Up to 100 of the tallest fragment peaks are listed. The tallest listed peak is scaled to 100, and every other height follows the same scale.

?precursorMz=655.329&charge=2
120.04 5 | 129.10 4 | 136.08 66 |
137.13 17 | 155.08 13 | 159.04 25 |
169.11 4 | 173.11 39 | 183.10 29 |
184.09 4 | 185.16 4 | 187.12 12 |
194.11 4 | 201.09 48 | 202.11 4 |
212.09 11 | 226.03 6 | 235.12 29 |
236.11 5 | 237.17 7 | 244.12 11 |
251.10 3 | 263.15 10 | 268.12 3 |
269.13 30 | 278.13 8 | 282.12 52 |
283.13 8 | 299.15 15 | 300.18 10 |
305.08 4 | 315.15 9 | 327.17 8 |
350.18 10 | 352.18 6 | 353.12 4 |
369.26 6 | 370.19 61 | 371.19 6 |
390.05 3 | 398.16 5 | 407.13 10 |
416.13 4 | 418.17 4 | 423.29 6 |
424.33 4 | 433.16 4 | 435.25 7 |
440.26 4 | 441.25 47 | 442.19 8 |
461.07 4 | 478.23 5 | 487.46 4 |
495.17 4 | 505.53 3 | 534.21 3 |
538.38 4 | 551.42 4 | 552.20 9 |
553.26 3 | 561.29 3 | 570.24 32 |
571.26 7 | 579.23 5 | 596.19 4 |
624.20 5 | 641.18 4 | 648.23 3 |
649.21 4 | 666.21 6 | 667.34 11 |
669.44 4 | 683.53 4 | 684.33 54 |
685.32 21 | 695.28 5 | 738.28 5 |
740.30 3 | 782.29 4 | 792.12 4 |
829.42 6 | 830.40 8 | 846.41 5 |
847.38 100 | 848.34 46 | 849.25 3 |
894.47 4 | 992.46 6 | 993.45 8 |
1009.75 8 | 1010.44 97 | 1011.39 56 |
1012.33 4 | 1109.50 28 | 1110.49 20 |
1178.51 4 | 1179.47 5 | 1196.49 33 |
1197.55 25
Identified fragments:
136.08	Imm-Y
155.08	y1
173.11	a2
183.10	b2-H2O
194.11	y2-H2O
201.09	b2
212.09	y2
251.10	y3-H2O
269.13	y3
282.12	b3-H2O
300.18	b3
352.18	y4-H2O
370.19	y4
371.19	y4 13C
423.29	y5-H2O
435.25	a4
441.25	y5
442.19	y5 13C
552.20	y6-H2O
570.24	y6
571.26	y6 13C
666.21	y7-H2O
667.34	y7-NH3
684.33	y7
685.32	y7 13C
740.30	b6
829.42	y8-H2O
830.40	y8-NH3
847.38	y8
848.34	y8 13C
992.46	y9-H2O
993.45	y9-NH3
1010.44	y9
1011.39	y9 13C
1109.50	y10
1110.49	y10 13C
1178.51	y11-H2O
1179.47	y11-NH3
1196.49	y11
1197.55	y11 13C
First choice: ISVYYNEATGGK[Label:13C(6)15N(2)] (0.99)
Mods: a heavy SILAC label on K12; Formula: C52[13C]6H88N12[15N]2O20; Calculated monoisotopic mass: 1308.6441 Da; Share of listed intensity explained: 73%; Protein's organism: Homo sapiens; Precursor neutral mass: 1308.643 Da

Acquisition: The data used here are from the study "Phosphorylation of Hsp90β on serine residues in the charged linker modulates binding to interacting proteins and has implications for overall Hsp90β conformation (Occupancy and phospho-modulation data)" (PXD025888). The sample derives from Homo sapiens. The instrument was Orbitrap Fusion. Expect fragment mass errors of up to 0.5 m/z.